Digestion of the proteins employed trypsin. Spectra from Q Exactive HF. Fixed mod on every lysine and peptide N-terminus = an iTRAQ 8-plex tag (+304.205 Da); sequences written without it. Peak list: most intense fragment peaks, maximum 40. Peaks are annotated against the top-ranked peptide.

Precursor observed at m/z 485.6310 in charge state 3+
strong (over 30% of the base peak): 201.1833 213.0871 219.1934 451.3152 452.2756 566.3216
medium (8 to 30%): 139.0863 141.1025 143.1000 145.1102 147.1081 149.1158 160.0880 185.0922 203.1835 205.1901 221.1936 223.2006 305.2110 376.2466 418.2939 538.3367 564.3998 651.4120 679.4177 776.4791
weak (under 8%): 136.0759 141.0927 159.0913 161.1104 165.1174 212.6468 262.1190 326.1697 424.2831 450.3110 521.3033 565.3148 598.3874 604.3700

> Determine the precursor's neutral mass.
Applying (m/z − 1.00728) × 3 yields 1453.871 Da.

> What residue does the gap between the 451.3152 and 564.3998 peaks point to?
Here the gap is 113.0846, a match for leucine or isoleucine (L/I) with its residue mass of 113.0841.

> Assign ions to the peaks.
451.3152 y1 +K
564.3998 y2 +L
776.4791 y4 +PD
452.2756 b1 +F
566.3216 b2 +N
424.2831 a1
651.4120 a3
185.0922 int(PD-CO)
213.0871 int(PD)
326.1697 int(IPD)
305.2110 cleaved tag

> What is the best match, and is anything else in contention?
#1 FNIPDLK: 0.99

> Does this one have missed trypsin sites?
No, none.

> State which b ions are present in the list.
b1 and b2.

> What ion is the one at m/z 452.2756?
m/z 452.2756: b1, the first residue (F), charge 1+.

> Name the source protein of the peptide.
PR domain containing 11 (A0A3Q1H9G1), residues 282 to 288; it is shared, with other genes numbering 3.